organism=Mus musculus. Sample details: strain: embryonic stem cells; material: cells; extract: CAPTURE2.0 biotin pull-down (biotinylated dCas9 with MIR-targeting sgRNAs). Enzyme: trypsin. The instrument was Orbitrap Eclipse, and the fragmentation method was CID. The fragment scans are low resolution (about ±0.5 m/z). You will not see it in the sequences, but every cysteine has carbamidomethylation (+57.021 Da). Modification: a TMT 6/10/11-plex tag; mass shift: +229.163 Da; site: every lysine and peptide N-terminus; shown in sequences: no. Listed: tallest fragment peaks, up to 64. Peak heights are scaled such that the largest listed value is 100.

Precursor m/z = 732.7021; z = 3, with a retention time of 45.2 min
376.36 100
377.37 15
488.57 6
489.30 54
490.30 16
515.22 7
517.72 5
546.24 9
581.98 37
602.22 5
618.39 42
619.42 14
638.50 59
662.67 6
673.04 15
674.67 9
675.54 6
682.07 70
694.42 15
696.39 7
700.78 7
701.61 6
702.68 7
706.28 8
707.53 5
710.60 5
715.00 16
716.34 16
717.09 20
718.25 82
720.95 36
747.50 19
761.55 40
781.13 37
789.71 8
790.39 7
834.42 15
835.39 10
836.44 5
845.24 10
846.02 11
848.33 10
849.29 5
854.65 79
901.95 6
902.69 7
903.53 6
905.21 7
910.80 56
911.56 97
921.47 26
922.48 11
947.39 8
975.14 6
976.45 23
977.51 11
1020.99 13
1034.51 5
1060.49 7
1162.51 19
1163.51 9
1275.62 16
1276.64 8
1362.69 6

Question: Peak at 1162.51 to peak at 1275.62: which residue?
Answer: Taking the difference yields 113.11, in agreement with leucine or isoleucine (L/I), residue mass 113.08.

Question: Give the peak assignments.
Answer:
- y1, 376.36
- y2, 489.30
- y3, 618.39
- y4, 747.50
- y5, 834.42
- y6, 921.47
- y7, 1034.51
- y11 2+, 674.67
- y12 2+, 718.25
- b6, 848.33
- b8, 976.45
- b10, 1162.51
- b10 2+, 581.98
- b11, 1275.62
- b11 2+, 638.50
- b12, 1362.69
- b12 2+, 682.07
- b14 2+, 789.71
- b15 2+, 854.65
- b16 2+, 910.80
- b12-H2O 2+, 673.04
- b13-H2O 2+, 716.34
- b14-H2O 2+, 781.13
- b16-H2O 2+, 901.95
- y1 13C, 377.37
- y2 13C, 490.30
- y3 13C, 619.42
- y5 13C, 835.39
- b6 13C, 849.29
- y6 13C, 922.48
- b8 13C, 977.51
- b10 13C, 1163.51
- b11 13C, 1276.64

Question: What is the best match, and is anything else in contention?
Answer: SDDDVSGAGELSSEELK (99%)

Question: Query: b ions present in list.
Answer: b6, b8, b10, b11, b12, b14, b15 and b16.

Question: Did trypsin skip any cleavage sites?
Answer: No missed sites.